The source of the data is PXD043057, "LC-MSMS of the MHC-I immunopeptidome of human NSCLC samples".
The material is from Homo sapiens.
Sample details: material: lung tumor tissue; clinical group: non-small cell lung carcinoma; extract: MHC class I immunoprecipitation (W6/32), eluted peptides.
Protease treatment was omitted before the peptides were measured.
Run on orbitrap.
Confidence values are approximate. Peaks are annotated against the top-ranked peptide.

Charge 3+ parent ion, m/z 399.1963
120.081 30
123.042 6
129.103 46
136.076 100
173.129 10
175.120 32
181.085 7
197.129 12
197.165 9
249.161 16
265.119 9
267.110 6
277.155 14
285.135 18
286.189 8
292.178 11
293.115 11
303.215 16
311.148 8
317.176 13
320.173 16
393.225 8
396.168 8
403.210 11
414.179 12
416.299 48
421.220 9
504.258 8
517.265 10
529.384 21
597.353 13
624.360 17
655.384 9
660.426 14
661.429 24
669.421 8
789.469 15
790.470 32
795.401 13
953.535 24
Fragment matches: none made
Proposed peptides: no peptide assigned